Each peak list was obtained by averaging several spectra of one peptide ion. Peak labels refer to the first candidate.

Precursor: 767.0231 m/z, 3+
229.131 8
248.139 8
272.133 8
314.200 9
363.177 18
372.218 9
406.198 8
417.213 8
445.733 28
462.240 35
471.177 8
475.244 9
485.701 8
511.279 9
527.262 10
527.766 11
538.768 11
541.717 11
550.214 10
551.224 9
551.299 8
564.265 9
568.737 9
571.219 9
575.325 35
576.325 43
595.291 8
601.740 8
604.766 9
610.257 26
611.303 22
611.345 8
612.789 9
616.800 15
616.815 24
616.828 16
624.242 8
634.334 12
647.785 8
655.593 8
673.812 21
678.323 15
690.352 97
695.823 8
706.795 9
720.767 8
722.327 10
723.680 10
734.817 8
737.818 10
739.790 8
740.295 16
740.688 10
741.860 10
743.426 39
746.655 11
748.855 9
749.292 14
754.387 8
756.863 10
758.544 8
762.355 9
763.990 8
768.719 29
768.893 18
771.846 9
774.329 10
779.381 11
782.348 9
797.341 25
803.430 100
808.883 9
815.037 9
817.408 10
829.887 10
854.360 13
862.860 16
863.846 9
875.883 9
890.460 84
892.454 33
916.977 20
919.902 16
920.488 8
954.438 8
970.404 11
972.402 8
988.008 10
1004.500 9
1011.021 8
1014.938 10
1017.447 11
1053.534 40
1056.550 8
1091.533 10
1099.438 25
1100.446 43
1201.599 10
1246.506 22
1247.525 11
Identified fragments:
m/z 363.177: y3
m/z 462.240: y4
m/z 575.325: y5
m/z 690.352: y6
m/z 803.430: y7
m/z 890.460: y8
m/z 445.733: y8++
m/z 1053.534: y9
m/z 527.262: y9++
m/z 272.133: b2
m/z 611.303: b5
m/z 970.404: b8
m/z 485.701: b8++
m/z 1099.438: b9
m/z 550.214: b9++
m/z 1246.506: b10
m/z 862.860: b14++
m/z 771.846: y13-NH3++
m/z 722.327: b6-H2O
m/z 541.717: b9-NH3++
m/z 739.790: b12-H2O++
m/z 740.295: b12-NH3++
m/z 854.360: b14-NH3++
m/z 527.766: y9++ M+1
m/z 1247.525: b10 M+1
Possible identities:
1. DRPEIEDDEFYSLDLVGMR: 99%
Modifications: none; Chemical formula: C99H151N25O36S; Calculated monoisotopic mass: 2298.0474 Da; Explained intensity: 42%

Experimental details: Species of origin: Zea mays. MS2 fragmentation method: CID.